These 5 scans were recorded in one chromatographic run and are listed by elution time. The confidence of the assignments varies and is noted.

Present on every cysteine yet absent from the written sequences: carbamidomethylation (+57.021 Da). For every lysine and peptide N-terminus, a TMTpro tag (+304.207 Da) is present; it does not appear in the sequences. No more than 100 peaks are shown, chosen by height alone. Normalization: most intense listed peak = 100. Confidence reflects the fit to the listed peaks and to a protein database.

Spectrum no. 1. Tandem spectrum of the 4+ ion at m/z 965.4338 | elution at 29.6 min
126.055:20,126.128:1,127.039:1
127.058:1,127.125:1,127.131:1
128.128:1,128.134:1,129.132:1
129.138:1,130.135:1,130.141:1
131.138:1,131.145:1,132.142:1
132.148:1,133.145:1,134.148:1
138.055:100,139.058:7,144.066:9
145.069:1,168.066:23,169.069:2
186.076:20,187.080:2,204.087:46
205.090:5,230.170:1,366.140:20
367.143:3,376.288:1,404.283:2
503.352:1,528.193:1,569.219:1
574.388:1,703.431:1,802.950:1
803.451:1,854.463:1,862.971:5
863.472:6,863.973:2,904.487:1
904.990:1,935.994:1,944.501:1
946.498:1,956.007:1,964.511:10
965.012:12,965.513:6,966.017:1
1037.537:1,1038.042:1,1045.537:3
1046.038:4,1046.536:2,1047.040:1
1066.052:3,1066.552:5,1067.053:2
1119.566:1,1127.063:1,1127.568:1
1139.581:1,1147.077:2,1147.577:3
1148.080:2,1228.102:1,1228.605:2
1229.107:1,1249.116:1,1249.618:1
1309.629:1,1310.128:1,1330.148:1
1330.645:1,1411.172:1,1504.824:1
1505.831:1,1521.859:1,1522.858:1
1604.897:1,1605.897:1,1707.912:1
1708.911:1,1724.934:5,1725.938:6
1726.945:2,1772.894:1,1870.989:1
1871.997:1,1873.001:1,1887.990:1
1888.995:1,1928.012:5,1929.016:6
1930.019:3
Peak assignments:
126.128 reporter ion
127.125 reporter ion
127.131 reporter ion
128.128 reporter ion
128.134 reporter ion
129.132 reporter ion
129.138 reporter ion
130.135 reporter ion
130.141 reporter ion
131.138 reporter ion
131.145 reporter ion
132.142 reporter ion
132.148 reporter ion
133.145 reporter ion
134.148 reporter ion
138.055 oxonium HexNAc fragment
139.058 oxonium HexNAc fragment 13C
144.066 oxonium HexNAc fragment
145.069 oxonium HexNAc fragment 13C
168.066 oxonium HexNAc-2H2O
169.069 oxonium HexNAc-2H2O 13C
186.076 oxonium HexNAc-H2O
187.080 oxonium HexNAc-H2O 13C
204.087 oxonium HexNAc
205.090 oxonium HexNAc 13C
366.140 oxonium HexHexNAc
367.143 oxonium HexHexNAc 13C
404.283 b(1)
503.352 b(2)
862.971 Y1^2
863.472 Y1^2 13C
863.973 Y1^2 13C2
1045.537 Y3^2
1046.038 Y3^2 13C
1046.536 Y3^2 13C2
1047.040 Y3^2 13C3
1724.934 Y1
1725.938 Y1 13C
1726.945 Y1 13C2
1870.989 Y1+Fuc
1871.997 Y1+Fuc 13C
1873.001 Y1+Fuc 13C2
1928.012 Y2
1929.016 Y2 13C
1930.019 Y2 13C2
Putative IDs:
- VVAEN[+2336.8511]ITQTSR (very likely)

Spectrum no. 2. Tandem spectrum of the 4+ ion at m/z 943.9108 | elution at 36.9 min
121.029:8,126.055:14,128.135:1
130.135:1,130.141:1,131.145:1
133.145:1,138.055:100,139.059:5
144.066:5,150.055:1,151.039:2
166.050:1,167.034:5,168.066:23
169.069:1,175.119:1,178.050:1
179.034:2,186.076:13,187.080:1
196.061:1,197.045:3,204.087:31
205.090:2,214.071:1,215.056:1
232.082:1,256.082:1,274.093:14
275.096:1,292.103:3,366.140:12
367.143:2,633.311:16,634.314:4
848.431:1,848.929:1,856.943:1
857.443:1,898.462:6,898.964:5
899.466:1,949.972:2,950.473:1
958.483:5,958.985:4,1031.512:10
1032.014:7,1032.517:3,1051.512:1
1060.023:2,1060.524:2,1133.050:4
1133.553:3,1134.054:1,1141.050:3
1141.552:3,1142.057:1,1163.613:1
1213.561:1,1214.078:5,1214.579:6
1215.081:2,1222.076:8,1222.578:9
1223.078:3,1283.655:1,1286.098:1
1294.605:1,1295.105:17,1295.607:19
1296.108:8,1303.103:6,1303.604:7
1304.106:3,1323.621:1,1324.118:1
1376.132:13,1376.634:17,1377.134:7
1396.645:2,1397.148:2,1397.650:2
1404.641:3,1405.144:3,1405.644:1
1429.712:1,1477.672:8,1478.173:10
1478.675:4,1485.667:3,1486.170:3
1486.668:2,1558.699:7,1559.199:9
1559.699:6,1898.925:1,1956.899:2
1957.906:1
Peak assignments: no ion series assigned
Putative IDs: unassigned

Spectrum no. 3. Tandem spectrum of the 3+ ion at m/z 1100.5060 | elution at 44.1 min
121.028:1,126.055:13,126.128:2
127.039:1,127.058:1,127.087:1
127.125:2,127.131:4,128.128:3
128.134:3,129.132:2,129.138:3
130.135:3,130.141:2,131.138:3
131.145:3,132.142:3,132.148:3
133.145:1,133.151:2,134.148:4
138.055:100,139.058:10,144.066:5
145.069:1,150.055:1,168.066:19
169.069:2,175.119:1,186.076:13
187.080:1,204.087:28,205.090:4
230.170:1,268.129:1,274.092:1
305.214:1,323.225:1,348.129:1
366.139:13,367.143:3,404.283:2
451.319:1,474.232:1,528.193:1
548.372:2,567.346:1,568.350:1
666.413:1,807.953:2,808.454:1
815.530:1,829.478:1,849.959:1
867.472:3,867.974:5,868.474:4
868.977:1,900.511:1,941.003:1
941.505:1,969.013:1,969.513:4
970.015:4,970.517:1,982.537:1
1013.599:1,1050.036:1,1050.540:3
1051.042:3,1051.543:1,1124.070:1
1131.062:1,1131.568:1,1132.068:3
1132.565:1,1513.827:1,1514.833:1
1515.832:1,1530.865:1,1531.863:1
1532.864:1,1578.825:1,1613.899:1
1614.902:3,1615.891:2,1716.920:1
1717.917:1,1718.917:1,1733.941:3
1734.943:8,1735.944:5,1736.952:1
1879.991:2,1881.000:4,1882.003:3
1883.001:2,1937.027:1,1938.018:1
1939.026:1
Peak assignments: no ion series assigned
Putative IDs: no confident match

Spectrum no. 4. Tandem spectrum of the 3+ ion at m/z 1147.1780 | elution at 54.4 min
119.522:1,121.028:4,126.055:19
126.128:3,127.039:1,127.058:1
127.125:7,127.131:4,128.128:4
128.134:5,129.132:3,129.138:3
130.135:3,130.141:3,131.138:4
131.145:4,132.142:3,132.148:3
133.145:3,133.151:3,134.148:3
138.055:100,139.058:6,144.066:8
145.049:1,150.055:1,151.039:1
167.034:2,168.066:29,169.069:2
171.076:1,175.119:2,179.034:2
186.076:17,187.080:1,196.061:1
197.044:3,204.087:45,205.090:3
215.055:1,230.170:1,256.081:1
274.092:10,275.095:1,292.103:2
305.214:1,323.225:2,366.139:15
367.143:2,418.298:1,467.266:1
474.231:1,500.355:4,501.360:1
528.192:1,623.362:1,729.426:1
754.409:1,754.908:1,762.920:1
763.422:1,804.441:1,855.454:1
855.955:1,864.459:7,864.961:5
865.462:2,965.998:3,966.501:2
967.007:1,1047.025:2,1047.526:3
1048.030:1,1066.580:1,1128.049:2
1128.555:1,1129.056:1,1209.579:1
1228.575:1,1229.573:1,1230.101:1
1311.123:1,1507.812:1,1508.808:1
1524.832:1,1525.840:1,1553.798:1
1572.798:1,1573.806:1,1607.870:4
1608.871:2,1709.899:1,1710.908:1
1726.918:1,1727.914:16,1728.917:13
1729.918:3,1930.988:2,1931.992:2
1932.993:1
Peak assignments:
126.128 reporter ion
127.125 reporter ion
127.131 reporter ion
128.128 reporter ion
128.134 reporter ion
129.132 reporter ion
129.138 reporter ion
130.135 reporter ion
130.141 reporter ion
131.138 reporter ion
131.145 reporter ion
132.142 reporter ion
132.148 reporter ion
133.145 reporter ion
133.151 reporter ion
134.148 reporter ion
138.055 oxonium HexNAc fragment
139.058 oxonium HexNAc fragment 13C
144.066 oxonium HexNAc fragment
168.066 oxonium HexNAc-2H2O
169.069 oxonium HexNAc-2H2O 13C
175.119 y(1)
186.076 oxonium HexNAc-H2O
187.080 oxonium HexNAc-H2O 13C
204.087 oxonium HexNAc
205.090 oxonium HexNAc 13C
274.092 oxonium NeuAc-H2O
275.095 oxonium NeuAc-H2O 13C
292.103 oxonium NeuAc
305.214 intact tag
366.139 oxonium HexHexNAc
367.143 oxonium HexHexNAc 13C
500.355 y(4)
501.360 y(4) 13C
729.426 y(6)
864.459 Y1^2
864.961 Y1^2 13C
865.462 Y1^2 13C2
965.998 Y2^2
966.501 Y2^2 13C
967.007 Y2^2 13C2
1047.025 Y3^2
1047.526 Y3^2 13C
1048.030 Y3^2 13C2
1128.049 Y4^2
1128.555 Y4^2 13C
1129.056 Y4^2 13C2
1524.832 Y0
1525.840 Y0 13C
1727.914 Y1
1728.917 Y1 13C
1729.918 Y1 13C2
1930.988 Y2
1931.992 Y2 13C
1932.993 Y2 13C2
Putative IDs:
- N[+1913.6770]FTENDLLVR as its M+1 isotope (very likely)

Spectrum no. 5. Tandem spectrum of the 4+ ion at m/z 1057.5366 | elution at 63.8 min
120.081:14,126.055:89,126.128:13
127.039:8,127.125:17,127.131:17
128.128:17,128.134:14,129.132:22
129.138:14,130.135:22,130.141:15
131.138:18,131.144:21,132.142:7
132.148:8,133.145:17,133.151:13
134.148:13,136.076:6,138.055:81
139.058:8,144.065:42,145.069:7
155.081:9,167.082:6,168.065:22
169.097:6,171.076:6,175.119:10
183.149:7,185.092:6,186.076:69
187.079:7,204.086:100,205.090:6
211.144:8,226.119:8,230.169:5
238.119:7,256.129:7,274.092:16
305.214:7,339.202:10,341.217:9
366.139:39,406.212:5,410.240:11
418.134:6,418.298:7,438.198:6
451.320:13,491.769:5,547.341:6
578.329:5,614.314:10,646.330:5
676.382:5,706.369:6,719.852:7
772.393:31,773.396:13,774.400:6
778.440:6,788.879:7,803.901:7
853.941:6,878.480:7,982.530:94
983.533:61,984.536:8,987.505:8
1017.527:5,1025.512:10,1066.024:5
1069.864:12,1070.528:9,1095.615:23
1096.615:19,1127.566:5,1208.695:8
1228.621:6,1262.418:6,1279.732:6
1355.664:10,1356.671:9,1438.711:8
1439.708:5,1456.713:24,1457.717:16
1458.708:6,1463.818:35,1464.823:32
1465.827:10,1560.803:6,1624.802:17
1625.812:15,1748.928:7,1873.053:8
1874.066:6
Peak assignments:
126.128 reporter ion
127.125 reporter ion
127.131 reporter ion
128.128 reporter ion
128.134 reporter ion
129.132 reporter ion
129.138 reporter ion
130.135 reporter ion
130.141 reporter ion
131.138 reporter ion
131.144 reporter ion
132.142 reporter ion
132.148 reporter ion
133.145 reporter ion
133.151 reporter ion
134.148 reporter ion
138.055 oxonium HexNAc fragment
139.058 oxonium HexNAc fragment 13C
144.065 oxonium HexNAc fragment
145.069 oxonium HexNAc fragment 13C
155.081 int. PG
167.082 int. PS-H2O
168.065 oxonium HexNAc-2H2O
169.097 int. PA
175.119 y(1)
183.149 int. PI-CO
185.092 int. PS
186.076 oxonium HexNAc-H2O
187.079 oxonium HexNAc-H2O 13C
204.086 oxonium HexNAc
205.090 oxonium HexNAc 13C
211.144 int. PI
238.119 int. APS-H2O
256.129 int. APS
305.214 intact tag
339.202 int. PIQ
366.139 oxonium HexHexNAc
410.240 int. APIQ
418.298 b(1)
491.769 y(9)^2
547.341 b(2)
578.329 int. PAPIQA
676.382 b(3)
772.393 y(7)
773.396 y(7) 13C
774.400 y(7) 13C2
878.480 b(5)
982.530 y(9)
983.533 y(9) 13C
984.536 y(9) 13C2
1025.512 b(6)
1095.615 y(10)
1096.615 y(10) 13C
1208.695 y(11)
1279.732 y(12)
1355.664 b(9)
1356.671 b(9) 13C
1438.711 b(10)-H2O
1439.708 b(10)-H2O 13C
1456.713 b(10)
1457.717 b(10) 13C
1458.708 b(10) 13C2
1463.818 y(14)
1464.823 y(14) 13C
1465.827 y(14) 13C2
1560.803 b(12)-CH4SO
1624.802 b(12)
1625.812 b(12) 13C
1748.928 Y0^2
1873.053 y(18)
1874.066 y(18) 13C
Putative IDs:
- IEETTM[+15.9949]TTQTPAPIQAPSAILPLPGQSVER, carrying O-linked sugar of composition HexNAc2Hex2 (+730.264 Da) at an undetermined site (very likely)

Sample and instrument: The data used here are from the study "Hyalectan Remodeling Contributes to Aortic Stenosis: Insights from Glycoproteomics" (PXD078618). Organism: Homo sapiens. Recorded for this sample: material: aortic valve leaflet; extract: guanidine HCl extract, glycopeptide enriched (HILIC-Z); multiplexed groups: control valve, noncalcified and calcified regions of diseased valve, pooled reference. Protein cleavage by trypsin. Fragment spectra were generated by HCD and measured on Orbitrap Ascend.